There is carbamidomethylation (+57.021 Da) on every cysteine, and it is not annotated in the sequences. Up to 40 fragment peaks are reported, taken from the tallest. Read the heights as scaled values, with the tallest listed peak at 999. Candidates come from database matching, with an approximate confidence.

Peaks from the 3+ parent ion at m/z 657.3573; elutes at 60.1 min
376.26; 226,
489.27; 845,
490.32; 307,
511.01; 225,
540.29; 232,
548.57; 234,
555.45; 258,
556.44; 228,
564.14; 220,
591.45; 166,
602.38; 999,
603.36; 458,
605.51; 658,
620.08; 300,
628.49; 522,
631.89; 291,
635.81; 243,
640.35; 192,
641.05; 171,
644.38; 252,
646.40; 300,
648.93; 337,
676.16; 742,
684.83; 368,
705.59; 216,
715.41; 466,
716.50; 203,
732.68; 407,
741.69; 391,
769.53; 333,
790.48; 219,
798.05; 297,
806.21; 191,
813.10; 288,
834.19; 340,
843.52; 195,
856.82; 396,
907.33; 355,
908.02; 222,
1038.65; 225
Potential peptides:
* EESPAARDSIAQILINSR | 0.90
Share of listed intensity explained: 48% | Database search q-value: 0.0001 | Neutral mass: 1969.050 Da | Stretches of unproven order: P4-A11, N16-R18
Identified fragments: y_5 at 602.38, y_4 at 489.27, b_12^2+ at 628.49, y_6 at 715.41, y_5 isotope at 603.36, y_16^2+ at 856.82, b_14^2+ at 741.69, b_13^2+ at 684.83, y_4 isotope at 490.32, b_15^2+ at 798.05, y_15^2+ at 813.10, b_11-18^2+ at 555.45, y_3 at 376.26, b_11^2+ at 564.14, y_6 isotope at 716.50, y_7 at 843.52

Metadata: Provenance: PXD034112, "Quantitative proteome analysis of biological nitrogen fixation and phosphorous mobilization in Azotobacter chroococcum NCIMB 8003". Cells washed in phosphate buffer, sonicated, proteins precipitated with 2D Clean-Up kit, resuspended in urea buffer; label-free LC-MS/MS on Orbitrap Fusion. Protease used: trypsin. The spectra come from Orbitrap Fusion, and fragmentation was by CID. MS2 resolution: low (0.5 m/z tolerance).